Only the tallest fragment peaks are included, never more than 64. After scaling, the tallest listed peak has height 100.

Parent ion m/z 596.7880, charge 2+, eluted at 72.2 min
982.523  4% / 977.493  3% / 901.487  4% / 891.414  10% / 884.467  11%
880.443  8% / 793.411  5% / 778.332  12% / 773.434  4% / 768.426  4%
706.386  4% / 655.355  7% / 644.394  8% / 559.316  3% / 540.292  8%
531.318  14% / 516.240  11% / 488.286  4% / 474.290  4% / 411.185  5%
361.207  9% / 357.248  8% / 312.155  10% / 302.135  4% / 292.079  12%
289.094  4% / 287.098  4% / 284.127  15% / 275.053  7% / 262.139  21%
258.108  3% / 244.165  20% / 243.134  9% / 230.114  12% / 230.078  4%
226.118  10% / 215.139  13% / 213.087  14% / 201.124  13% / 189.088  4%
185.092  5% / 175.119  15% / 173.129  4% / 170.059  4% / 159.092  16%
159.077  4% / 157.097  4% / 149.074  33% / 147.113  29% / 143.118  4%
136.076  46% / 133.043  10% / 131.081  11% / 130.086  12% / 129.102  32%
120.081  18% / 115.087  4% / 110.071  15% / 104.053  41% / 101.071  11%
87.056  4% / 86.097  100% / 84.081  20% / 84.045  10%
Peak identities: {"imm(E-H2O)": 84.045, "imm(K-NH3)": 84.081, "imm(L/I)": 86.097, "imm(Q)": 101.071, "imm(M)": 104.053, "y(1)-H2O": 129.102, "y(1)-NH3": 130.086, "imm(C(cam))": 133.043, "y(1)": 147.113, "y(2)": 262.139, "b(2)": 292.079, "y(3)": 361.207, "y(4)": 474.290, "y(5)": 531.318, "y(6)": 644.394, "y(7)": 773.434, "y(8)-NH3": 884.467, "y(8)": 901.487}
Best match: MC(cam)QELGLVDK
Probability: 99%
Other possibilities: n/a
PTMs: carbamidomethylation on C2; Elemental formula: C49H85N13O17S2; Intensity explained: 45%; Bond coverage: 8 of 9; Measured neutral mass: 1191.561 Da
Looks chimeric with: DSVIFDEPDR (2+), giving y(1) 175.119, b(3) 302.135, y(4) 516.240, y(6) 778.332, y(7) 891.414

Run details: Source organism: Glycine max. Protease used: trypsin. Note that the instrument was Q Exactive HF.